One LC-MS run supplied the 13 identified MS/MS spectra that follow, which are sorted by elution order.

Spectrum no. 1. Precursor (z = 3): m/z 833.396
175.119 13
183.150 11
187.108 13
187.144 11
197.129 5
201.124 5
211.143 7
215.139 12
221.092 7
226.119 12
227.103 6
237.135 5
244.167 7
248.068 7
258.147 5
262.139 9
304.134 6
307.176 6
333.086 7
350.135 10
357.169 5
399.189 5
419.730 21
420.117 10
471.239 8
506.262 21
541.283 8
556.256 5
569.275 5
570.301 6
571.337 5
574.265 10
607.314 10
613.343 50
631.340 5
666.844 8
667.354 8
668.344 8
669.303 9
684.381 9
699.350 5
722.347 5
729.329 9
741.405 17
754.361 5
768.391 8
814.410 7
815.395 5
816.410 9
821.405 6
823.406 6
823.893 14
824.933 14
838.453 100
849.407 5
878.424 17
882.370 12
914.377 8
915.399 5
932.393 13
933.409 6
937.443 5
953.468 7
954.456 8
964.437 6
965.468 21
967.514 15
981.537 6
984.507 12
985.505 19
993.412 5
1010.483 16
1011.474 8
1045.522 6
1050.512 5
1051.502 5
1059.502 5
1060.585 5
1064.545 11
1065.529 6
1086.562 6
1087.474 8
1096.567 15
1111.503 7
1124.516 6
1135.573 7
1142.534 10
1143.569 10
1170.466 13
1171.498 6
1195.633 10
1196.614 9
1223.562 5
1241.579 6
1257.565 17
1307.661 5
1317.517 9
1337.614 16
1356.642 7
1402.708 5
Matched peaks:
- 175.119: y1
- 613.343: y6
- 307.176: y6++
- 684.381: y7
- 741.405: y8
- 838.453: y9
- 419.730: y9++
- 953.468: y10
- 1257.565: y13
- 1356.642: y14
- 574.265: b5
- 932.393: b8
- 1142.534: b10
- 667.354: y7-NH3
- 954.456: y19-NH3++
- 556.256: b5-H2O
- 754.361: b7-H2O
- 914.377: b8-H2O
- 1124.516: b10-H2O
- 226.119: internal PGA
- 333.086: internal C[+57.0215]GD
- 420.117: internal SC[+57.0215]GD
- 569.275: internal PTC[+57.0215]PI
- 668.344: internal PTC[+57.0215]PIV
Best candidate: WTGTQPTC[+57.0215]PIVSC[+57.0215]GDPGAPANGVR (strong)
Explained intensity: 36%; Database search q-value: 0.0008; Residues whose order the peaks leave open: W1-Q5, P6-C8, P9-I10, S12-G14, P19-V23

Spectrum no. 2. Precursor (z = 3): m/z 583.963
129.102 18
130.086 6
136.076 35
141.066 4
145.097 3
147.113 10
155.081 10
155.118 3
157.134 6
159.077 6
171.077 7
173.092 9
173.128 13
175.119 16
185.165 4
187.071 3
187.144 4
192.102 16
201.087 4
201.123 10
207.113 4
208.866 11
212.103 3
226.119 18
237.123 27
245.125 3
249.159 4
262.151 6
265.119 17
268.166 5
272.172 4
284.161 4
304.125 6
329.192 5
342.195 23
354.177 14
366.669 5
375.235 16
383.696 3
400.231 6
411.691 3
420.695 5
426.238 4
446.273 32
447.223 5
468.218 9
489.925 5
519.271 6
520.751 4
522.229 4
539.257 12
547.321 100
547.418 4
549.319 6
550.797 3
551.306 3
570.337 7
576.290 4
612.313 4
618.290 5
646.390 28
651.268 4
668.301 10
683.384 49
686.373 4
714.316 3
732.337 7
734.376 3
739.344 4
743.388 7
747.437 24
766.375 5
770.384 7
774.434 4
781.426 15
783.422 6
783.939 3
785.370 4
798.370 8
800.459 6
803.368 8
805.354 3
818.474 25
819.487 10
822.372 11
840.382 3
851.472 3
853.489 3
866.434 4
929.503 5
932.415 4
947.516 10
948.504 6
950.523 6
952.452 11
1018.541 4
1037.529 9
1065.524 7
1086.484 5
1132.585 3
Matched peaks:
- 175.119: y1
- 262.151: y2
- 375.235: y3
- 446.273: y4
- 547.321: y5
- 646.390: y6
- 747.437: y7
- 818.474: y8
- 947.516: y9
- 743.388: y14++
- 265.119: b2
- 618.290: b5
- 732.337: b6
- 803.368: b7
- 932.415: b8
- 245.125: y2-NH3
- 800.459: y8-H2O
- 929.503: y9-H2O
- 734.376: y14-H2O++
- 714.316: b6-H2O
- 1086.484: b10-H2O
- 237.123: a2
- 145.097: internal AT-CO
- 155.081: internal AT-H2O
- 173.092: internal AT
- 173.128: internal TV-CO
- 201.087: internal AE
- 201.123: internal TV
- 226.119: internal PQ
- 354.177: internal PQQ
- 468.218: internal PQQN
- 539.257: internal PQQNA
- 668.301: internal PQQNAE
- 136.076: imm Y
Best candidate: YTPQQNAEATVTALSR (very strong)
Explained intensity: 54%; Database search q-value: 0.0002; Residues whose order the peaks leave open: Y1-T2, P3-Q5

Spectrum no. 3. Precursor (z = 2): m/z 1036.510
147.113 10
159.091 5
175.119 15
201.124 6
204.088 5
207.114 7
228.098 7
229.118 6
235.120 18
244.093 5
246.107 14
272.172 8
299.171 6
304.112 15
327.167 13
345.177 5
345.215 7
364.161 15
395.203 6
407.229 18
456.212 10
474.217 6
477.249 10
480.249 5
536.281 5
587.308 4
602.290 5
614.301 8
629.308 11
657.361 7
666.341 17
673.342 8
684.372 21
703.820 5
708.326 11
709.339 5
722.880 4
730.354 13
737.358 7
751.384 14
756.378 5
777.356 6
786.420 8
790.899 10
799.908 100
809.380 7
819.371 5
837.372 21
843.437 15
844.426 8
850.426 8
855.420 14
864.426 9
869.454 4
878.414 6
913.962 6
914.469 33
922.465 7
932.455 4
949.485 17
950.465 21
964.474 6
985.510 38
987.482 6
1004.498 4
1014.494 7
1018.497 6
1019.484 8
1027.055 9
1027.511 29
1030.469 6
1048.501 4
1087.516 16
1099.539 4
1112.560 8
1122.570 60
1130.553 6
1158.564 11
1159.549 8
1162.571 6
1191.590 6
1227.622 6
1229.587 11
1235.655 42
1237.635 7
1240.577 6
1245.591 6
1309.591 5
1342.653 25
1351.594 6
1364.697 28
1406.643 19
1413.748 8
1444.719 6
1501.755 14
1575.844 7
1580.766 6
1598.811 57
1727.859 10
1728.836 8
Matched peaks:
- 175.119: y1
- 395.203: y3
- 629.308: y5
- 730.354: y6
- 843.437: y7
- 914.469: y8
- 985.510: y9
- 1122.570: y10
- 1235.655: y11
- 1364.697: y12
- 1501.755: y13
- 751.384: y13++
- 1598.811: y14
- 799.908: y14++
- 1727.859: y15
- 864.426: y15++
- 913.962: y16++
- 964.474: y17++
- 246.107: b3
- 345.177: b4
- 474.217: b5
- 708.326: b7
- 837.372: b8
- 950.465: b9
- 1087.516: b10
- 1158.564: b11
- 1229.587: b12
- 790.899: y14-H2O++
- 855.420: y15-H2O++
- 228.098: b3-H2O
- 327.167: b4-H2O
- 456.212: b5-H2O
- 819.371: b8-H2O
- 932.455: b9-H2O
- 809.380: a8
- 922.465: a9
- 1130.553: a11
- 1027.511: precursor-H2O++
- 201.124: internal TV
- 229.118: internal VE
- 235.120: internal PH
- 364.161: internal EPH
- 477.249: internal PHEL
- 614.301: internal PHELH
Best candidate: SGTVEPHELHAALTSFGYR (very strong)
Explained intensity: 64%; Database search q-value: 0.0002; Residues whose order the peaks leave open: S1-G2, S15-F16, G17-Y18
Looks chimeric with: ALVDHHIYLEGTLLKPNM[+15.9949]VTAGQSC[+57.0215]PTK, charge 3, m/z 1037.20; its peaks: y1 147.113, y3 345.215, b5 536.281, b6 673.342, y7 777.356, b8 949.485, y12 1309.591, y13 1406.643, b14 1575.844

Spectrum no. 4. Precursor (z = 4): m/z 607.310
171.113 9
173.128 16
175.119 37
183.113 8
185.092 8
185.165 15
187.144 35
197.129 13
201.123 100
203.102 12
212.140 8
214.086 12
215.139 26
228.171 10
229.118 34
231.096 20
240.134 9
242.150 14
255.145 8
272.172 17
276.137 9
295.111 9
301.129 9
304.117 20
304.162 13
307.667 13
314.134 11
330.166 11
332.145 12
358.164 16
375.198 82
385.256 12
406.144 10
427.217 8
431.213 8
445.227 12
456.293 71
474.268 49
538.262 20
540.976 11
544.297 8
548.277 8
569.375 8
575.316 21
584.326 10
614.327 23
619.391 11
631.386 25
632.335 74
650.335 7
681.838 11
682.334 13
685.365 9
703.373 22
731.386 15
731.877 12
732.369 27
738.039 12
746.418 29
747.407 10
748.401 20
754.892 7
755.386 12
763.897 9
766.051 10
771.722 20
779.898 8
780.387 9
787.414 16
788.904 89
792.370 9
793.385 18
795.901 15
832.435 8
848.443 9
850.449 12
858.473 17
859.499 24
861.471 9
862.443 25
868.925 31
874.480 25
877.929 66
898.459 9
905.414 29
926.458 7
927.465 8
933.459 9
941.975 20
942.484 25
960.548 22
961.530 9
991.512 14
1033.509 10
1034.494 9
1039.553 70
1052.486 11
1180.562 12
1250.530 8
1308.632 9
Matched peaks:
- 175.119: y1
- 304.162: y2
- 375.198: y3
- 474.268: y4
- 575.316: y5
- 632.335: y6
- 703.373: y7
- 850.449: y8
- 877.929: y15++
- 941.975: y16++
- 991.512: y17++
- 738.039: y19+++
- 771.722: y20+++
- 215.139: b2
- 445.227: b4
- 544.297: b5
- 731.386: b12++
- 788.904: b13++
- 862.443: b14++
- 926.458: b16++
- 614.327: y6-H2O
- 307.667: y6-H2O++
- 685.365: y7-H2O
- 832.435: y8-H2O
- 868.925: y15-H2O++
- 933.459: y16-NH3++
- 197.129: b2-H2O
- 427.217: b4-H2O
- 779.898: b13-H2O++
- 780.387: b13-NH3++
- 187.144: a2
- 171.113: internal VA
- 173.128: internal TV-CO
- 183.113: internal TV-H2O
- 185.092: internal TT-H2O
- 201.123: internal TV
- 203.102: internal TT
- 228.171: internal VK
- 229.118: internal EV
- 231.096: internal TE
- 314.134: internal TTE-H2O
- 330.166: internal TEV
- 332.145: internal TTE
- 431.213: internal TTEV
- 942.484: y16++ isotope
Best candidate: ITTEVKPFRPYEDFAGTVAER (strong)
Explained intensity: 56%; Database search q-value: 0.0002; Residues whose order the peaks leave open: T3-E4, P7-E12

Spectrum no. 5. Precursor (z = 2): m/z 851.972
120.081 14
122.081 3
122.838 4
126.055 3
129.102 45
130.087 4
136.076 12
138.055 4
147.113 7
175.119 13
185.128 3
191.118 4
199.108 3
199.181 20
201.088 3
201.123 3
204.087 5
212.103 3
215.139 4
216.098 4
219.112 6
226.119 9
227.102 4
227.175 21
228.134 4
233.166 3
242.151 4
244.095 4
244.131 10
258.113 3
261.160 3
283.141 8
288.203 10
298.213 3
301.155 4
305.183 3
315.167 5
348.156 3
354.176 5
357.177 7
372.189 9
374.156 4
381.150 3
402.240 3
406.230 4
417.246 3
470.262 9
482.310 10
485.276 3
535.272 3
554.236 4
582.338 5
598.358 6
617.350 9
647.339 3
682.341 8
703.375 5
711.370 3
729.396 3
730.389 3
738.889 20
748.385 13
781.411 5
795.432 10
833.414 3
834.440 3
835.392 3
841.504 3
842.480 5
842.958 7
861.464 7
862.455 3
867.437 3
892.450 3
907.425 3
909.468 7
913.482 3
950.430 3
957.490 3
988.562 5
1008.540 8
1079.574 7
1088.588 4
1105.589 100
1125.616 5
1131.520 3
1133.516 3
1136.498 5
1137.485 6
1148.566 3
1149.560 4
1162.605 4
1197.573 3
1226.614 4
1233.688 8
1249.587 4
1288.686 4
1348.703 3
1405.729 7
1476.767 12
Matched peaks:
- 175.119: y1
- 288.203: y2
- 417.246: y3
- 647.339: y5
- 748.385: y6
- 861.464: y7
- 1008.540: y8
- 1105.589: y9
- 1233.688: y10
- 617.350: y10++
- 1348.703: y11
- 1405.729: y12
- 703.375: y12++
- 1476.767: y13
- 738.889: y13++
- 795.432: y14++
- 227.175: b2
- 298.213: b3
- 470.262: b5
- 598.358: b6
- 842.480: b8
- 199.181: a2
- 842.958: precursor-H2O++
- 185.128: internal LA
- 215.139: internal IT
- 233.166: internal FI-CO
- 242.151: internal LAG
- 244.095: internal AGD
- 244.131: internal DK
- 261.160: internal FI
- 357.177: internal LAGD
- 372.189: internal AGDK
- 120.081: imm F
Best candidate: ILAGDKPFITTEELR (very strong)
Explained intensity: 53%; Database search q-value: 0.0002; Residues whose order the peaks leave open: T11-E12
Looks chimeric with: NTVVYHFLNAPVTAR, charge 2, m/z 851.46; its peaks: b2 216.098, b3 315.167, y9 988.562, y10 1125.616, y11 1288.686

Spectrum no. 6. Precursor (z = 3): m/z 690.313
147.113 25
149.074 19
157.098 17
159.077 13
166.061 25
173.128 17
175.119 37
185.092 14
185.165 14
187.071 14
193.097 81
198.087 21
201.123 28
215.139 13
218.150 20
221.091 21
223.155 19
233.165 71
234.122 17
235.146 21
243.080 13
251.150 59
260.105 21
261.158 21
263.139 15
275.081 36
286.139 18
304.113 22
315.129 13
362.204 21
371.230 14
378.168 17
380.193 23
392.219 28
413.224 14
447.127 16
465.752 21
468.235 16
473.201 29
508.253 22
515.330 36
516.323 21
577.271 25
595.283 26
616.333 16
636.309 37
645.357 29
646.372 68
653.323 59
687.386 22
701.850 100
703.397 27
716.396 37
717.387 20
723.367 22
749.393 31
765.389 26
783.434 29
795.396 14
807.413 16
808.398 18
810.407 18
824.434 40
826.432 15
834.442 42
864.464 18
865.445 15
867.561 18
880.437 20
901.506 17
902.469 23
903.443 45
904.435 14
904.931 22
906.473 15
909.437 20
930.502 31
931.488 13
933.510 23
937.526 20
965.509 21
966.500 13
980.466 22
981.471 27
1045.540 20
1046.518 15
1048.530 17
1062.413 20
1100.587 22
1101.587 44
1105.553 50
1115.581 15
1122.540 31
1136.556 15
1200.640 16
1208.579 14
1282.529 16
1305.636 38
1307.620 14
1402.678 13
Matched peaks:
- 147.113: y1
- 218.150: y2
- 516.323: y5
- 645.357: y6
- 716.396: y7
- 902.469: y9
- 221.091: b2
- 201.123: y2-NH3
- 260.105: b3-H2O
- 193.097: a2
Best candidate: GYGFVHFDDEDAAENAIAK (strong)
Explained intensity: 12%; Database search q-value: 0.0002; Residues whose order the peaks leave open: G1-Y2, G3-E10, D11-A12, N15-I17
Looks chimeric with: MQTNDDKINQMIQFADR, charge 3, m/z 689.99; its peaks: y1 175.119, y4 508.253, y5 636.309, y6 749.393, y7 880.437, y9 1122.540

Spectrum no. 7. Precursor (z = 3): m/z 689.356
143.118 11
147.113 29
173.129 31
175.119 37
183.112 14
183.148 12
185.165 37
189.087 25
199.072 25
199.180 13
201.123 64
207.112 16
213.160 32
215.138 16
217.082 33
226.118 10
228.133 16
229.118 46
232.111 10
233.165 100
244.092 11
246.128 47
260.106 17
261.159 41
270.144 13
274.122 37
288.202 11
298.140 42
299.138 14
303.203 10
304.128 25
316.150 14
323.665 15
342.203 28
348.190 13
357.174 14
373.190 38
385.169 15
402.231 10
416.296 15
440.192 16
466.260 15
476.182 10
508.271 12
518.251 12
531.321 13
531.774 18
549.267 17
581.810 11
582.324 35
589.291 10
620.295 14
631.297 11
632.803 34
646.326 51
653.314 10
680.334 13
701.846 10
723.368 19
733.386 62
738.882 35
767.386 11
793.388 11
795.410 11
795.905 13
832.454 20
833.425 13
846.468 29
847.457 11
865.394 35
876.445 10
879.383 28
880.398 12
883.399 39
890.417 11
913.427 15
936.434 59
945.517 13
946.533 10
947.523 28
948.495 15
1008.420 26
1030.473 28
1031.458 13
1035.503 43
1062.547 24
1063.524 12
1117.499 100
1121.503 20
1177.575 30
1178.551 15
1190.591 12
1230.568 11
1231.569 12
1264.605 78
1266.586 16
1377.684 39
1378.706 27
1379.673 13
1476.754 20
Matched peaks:
- 175.119: y1
- 620.295: y5
- 879.383: y8
- 440.192: y8++
- 1008.420: y9
- 1121.503: y10
- 653.314: y12++
- 832.454: b7
Best candidate: KINELYAILESGDKDSDR (strong)
Explained intensity: 7%; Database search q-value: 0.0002; Residues whose order the peaks leave open: K1-Y6, S11-D13, K14-D17

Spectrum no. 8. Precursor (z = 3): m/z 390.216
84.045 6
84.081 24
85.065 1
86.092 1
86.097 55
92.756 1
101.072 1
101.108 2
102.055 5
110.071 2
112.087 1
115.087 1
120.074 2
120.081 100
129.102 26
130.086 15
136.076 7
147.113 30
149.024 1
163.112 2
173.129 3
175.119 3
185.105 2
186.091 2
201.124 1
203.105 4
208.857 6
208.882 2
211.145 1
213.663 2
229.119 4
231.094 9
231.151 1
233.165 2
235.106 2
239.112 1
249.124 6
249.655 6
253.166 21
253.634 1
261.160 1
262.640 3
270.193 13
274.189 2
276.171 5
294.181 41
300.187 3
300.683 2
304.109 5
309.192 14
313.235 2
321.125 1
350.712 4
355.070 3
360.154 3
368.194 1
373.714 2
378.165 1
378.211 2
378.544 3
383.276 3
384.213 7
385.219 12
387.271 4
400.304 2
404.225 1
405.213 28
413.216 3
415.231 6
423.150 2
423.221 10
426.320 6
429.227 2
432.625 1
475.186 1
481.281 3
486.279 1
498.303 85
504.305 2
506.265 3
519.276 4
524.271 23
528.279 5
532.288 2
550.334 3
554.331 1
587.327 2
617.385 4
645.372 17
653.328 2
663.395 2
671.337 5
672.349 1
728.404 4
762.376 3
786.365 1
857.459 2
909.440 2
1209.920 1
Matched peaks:
- 147.113: y1
- 294.181: y2
- 423.221: y3
- 524.271: y4
- 262.640: y4++
- 671.337: y5
- 786.365: y6
- 528.279: y8++
- 270.193: b2
- 383.276: b3
- 498.303: b4
- 249.655: b4++
- 645.372: b5
- 373.714: b6++
- 129.102: y1-H2O
- 130.086: y1-NH3
- 276.171: y2-H2O
- 405.213: y3-H2O
- 506.265: y4-H2O
- 253.634: y4-H2O++
- 653.328: y5-H2O
- 519.276: y8-H2O++
- 253.166: b2-NH3
- 481.281: b4-NH3
- 728.404: b6-H2O
- 429.227: b7-H2O++
- 384.213: precursor-H2O+++
- 201.124: internal LD-CO
- 229.119: internal LD
- 249.124: internal FT
- 360.154: internal FTE-H2O
- 378.165: internal FTE
- 385.219: internal RLD
- 532.288: internal RLDF
- 84.045: imm E-H2O
- 84.081: imm K-NH3
- 86.097: imm L/I
- 101.108: imm K
- 102.055: imm E
- 112.087: imm R-NH3
- 120.081: imm F
Best candidate: IRLDFTEFK (very strong)
Explained intensity: 79%; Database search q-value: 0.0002; Residues whose order the peaks leave open: none

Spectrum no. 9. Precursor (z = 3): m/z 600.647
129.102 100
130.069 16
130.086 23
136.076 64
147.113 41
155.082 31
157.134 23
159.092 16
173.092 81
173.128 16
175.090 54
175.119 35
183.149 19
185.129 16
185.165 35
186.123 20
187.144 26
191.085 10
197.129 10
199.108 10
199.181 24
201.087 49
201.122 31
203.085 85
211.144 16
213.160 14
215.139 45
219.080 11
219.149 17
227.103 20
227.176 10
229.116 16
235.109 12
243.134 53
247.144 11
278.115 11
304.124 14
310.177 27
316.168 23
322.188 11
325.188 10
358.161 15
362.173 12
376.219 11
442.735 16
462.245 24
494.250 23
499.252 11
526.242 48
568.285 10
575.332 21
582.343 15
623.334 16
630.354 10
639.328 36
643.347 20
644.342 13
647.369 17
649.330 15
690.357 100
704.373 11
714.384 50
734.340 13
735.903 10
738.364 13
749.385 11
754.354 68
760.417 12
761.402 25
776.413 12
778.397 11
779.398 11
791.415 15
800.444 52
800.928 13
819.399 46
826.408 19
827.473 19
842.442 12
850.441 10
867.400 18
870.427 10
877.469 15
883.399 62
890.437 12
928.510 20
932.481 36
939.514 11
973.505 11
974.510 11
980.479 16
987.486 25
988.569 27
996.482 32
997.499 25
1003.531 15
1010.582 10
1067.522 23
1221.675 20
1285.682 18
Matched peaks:
- 147.113: y1
- 310.177: y2
- 714.384: y6
- 827.473: y7
- 928.510: y8
- 1285.682: y11
- 643.347: y11++
- 735.903: y13++
- 201.087: b2
- 129.102: y1-H2O
- 130.086: y1-NH3
- 791.415: y14-H2O++
- 173.092: a2
- 136.076: imm Y
Best candidate: AEEGKPM[+15.9949]LTIGFSIYK (very strong)
Explained intensity: 22%; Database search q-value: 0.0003; Residues whose order the peaks leave open: A1-E2, G4-K5, P6-L8, G11-I14

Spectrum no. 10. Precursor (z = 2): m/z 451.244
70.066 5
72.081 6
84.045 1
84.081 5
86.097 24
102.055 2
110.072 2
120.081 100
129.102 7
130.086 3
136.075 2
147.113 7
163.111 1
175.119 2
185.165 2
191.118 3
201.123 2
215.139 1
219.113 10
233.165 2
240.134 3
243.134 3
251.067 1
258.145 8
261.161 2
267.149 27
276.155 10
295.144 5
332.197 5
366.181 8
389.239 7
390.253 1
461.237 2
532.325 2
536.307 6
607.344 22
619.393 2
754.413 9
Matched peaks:
- 147.113: y1
- 276.155: y2
- 389.239: y3
- 536.307: y4
- 607.344: y5
- 754.413: y6
- 295.144: b2
- 366.181: b3
- 129.102: y1-H2O
- 130.086: y1-NH3
- 258.145: y2-H2O
- 267.149: a2
- 191.118: internal FA-CO
- 215.139: internal IE-CO
- 219.113: internal FA
- 233.165: internal FI-CO
- 243.134: internal IE
- 261.161: internal FI
- 332.197: internal AFI
- 461.237: internal AFIE
- 84.045: imm E-H2O
- 84.081: imm K-NH3
- 86.097: imm L/I
- 102.055: imm E
- 120.081: imm F
Best candidate: FFAFIEK (very strong)
Explained intensity: 90%; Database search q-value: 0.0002; Residues whose order the peaks leave open: none

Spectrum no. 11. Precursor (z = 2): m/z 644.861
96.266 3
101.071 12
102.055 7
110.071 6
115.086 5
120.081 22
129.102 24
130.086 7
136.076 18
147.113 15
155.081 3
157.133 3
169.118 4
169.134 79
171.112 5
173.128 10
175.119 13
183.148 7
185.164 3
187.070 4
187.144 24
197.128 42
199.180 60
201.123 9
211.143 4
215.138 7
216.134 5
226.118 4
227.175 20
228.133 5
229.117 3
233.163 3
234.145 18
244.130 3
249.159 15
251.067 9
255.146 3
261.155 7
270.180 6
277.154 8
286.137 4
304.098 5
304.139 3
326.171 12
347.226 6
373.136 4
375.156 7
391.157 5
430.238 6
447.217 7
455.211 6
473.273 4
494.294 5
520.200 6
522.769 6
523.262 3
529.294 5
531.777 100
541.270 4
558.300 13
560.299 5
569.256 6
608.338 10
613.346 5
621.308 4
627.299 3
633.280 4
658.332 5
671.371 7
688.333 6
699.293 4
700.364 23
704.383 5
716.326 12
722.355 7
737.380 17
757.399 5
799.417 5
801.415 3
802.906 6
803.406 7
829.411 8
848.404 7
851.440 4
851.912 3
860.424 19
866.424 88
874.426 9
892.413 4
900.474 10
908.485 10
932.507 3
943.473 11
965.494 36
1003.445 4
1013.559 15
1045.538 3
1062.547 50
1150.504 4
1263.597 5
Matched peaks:
- 147.113: y1
- 234.145: y2
- 347.226: y3
- 494.294: y4
- 608.338: y5
- 737.380: y6
- 866.424: y7
- 965.494: y8
- 1062.547: y9
- 531.777: y9++
- 227.175: b2
- 129.102: y1-H2O
- 130.086: y1-NH3
- 216.134: y2-H2O
- 522.769: y9-H2O++
- 523.262: y9-NH3++
- 199.180: a2
- 169.134: internal PV-CO
- 173.128: internal LS-CO
- 183.148: internal LP-CO
- 197.128: internal PV
- 201.123: internal LS
- 211.143: internal LP
- 229.117: internal VE
- 326.171: internal PVE
- 373.136: internal EEN
- 391.157: internal ENF
- 455.211: internal PVEE
- 520.200: internal EENF
- 569.256: internal PVEEN
- 716.326: internal PVEENF
- 102.055: imm E
- 120.081: imm F
Best candidate: LLPVEENFLSK (very strong)
Explained intensity: 61%; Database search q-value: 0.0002; Residues whose order the peaks leave open: none

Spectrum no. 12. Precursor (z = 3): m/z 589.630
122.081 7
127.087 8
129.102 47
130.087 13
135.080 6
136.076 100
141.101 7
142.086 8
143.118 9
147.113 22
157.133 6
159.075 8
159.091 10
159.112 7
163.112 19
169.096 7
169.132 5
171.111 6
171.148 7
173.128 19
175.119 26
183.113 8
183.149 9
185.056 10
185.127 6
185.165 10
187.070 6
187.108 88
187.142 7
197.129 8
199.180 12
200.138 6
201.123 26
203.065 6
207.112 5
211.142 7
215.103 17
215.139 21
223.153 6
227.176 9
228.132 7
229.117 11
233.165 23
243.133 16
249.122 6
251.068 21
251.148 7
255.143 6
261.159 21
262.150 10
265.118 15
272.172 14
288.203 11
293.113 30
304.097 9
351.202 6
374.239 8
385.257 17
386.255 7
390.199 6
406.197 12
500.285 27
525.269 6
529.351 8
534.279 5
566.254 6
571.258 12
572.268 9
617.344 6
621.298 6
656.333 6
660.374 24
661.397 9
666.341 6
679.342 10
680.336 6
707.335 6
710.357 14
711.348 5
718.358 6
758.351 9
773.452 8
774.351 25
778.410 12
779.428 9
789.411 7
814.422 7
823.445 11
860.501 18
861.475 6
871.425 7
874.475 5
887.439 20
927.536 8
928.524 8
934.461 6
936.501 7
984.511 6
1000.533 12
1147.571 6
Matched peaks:
- 147.113: y1
- 774.351: y7
- 887.439: y8
- 1000.533: y9
- 1147.571: y10
- 215.103: b2
- 129.102: y1-H2O
- 130.087: y1-NH3
- 571.258: y5-H2O
- 710.357: y7-CH4SO
- 823.445: y8-CH4SO
- 187.108: a2
- 390.199: internal ELF
- 406.197: internal YEL
- 136.076: imm Y
Best candidate: DVYELFLINAAM[+15.9949]HSK (strong)
Explained intensity: 32%; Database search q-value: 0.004; Residues whose order the peaks leave open: D1-V2, Y3-L5, N9-S14

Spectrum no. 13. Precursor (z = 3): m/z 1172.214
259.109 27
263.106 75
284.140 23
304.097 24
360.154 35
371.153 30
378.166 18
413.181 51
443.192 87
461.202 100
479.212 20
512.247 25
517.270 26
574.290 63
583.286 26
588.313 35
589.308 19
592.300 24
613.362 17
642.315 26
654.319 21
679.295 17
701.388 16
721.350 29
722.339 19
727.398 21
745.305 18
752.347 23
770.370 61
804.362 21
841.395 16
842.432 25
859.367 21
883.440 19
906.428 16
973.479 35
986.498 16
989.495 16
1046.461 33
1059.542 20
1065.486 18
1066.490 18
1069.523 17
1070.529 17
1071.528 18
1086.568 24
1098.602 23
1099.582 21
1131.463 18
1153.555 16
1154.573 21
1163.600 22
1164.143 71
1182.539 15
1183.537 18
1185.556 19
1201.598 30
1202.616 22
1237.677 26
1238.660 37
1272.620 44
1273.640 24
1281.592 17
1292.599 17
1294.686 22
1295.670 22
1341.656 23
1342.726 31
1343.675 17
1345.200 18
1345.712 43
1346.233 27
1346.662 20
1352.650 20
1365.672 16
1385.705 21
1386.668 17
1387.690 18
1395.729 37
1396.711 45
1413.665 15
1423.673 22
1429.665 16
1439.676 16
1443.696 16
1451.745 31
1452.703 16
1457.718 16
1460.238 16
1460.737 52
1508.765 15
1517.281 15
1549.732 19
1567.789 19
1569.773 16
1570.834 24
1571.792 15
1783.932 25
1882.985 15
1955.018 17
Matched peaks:
- 613.362: y5
- 727.398: y6
- 842.432: y7
- 973.479: y8
- 1086.568: y9
- 1201.598: y10
- 1272.620: y11
- 1385.705: y12
- 1046.461: b8
- 1065.486: b17++
- 1069.523: y9-NH3
- 592.300: y10-H2O++
- 1070.529: y9-NH3 isotope
- 1071.528: y9-NH3 2nd isotope
Best candidate: FFHEEQDLPTTTYDIEYLADLMDNPDLIR (strong)
Explained intensity: 13%; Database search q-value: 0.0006; Residues whose order the peaks leave open: F1-L8, P9-Y17, P25-R29

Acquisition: Sample species: Pocillopora acuta. Recorded for this sample: material: whole larvae (pool of 10); time: stage 4 settler. Enzyme: trypsin. Measured on Q Exactive HF (HCD).